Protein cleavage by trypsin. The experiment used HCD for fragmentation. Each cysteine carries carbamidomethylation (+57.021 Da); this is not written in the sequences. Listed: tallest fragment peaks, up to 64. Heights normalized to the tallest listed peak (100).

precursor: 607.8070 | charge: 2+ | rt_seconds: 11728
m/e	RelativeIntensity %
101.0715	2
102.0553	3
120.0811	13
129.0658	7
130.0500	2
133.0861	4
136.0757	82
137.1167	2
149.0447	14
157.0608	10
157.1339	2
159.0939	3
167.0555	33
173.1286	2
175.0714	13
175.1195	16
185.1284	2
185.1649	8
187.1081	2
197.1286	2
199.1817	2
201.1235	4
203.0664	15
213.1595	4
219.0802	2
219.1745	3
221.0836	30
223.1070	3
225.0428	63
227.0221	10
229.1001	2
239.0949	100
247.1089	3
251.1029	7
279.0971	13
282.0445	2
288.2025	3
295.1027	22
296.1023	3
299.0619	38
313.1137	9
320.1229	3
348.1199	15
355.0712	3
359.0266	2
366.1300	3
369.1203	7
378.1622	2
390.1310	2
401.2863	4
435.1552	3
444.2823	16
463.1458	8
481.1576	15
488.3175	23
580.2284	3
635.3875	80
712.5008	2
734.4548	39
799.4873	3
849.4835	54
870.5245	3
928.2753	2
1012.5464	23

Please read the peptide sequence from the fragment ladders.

Precursor neutral mass is 1213.599 Da (m/z 607.8070, charge state 2+).

y ladder (C-terminus first), start = water + proton (19.018):
y1 175.1195: +156.1017 = R
y2 288.2025: +113.0830 = L/I
y3 401.2863: +113.0838 = L/I
y4 488.3175: +87.0312 = S
y5 635.3875: +147.0700 = F
y6 734.4548: +99.0673 = V
y7 849.4835: +115.0287 = D
y8 1012.5464: +163.0629 = Y
What is left from the last y ion to MH+: 202.06 = possibly A + M, or D + S

b ions, from the N-terminus, starting at a proton (1.007):
b2 203.0664: +202.0591 = possibly A + M, or D + S
b3 366.1300: +163.0636 = Y
b4 481.1576: +115.0276 = D
b5 580.2284: +99.0708 = V

These steps get as far as {202.0591}YDVFSLLR, leaving the gaps open. L = Leu or Ile.

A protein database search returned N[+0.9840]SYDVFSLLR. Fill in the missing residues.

N[+0.9840]S accounts for the 202.0591 gap (calc. 202.059).
Whole peptide: calculated 1213.598 Da, measured 1213.599.

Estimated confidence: 0.99
Ions assigned:
- 120.08: immonium F
- 136.08: immonium Y
- 173.13: SL-28 internal
- 175.07: a2
- 175.12: y1
- 201.12: SL internal
- 203.07: b2
- 223.11: SY-28 internal
- 251.10: SY internal
- 279.10: YD internal
- 288.20: y2
- 348.12: b3-18
- 366.13: b3
- 401.29: y3
- 463.15: b4-18
- 481.16: b4
- 488.32: y4
- 580.23: b5
- 635.39: y5
- 734.45: y6
- 849.48: y7
- 1012.55: y8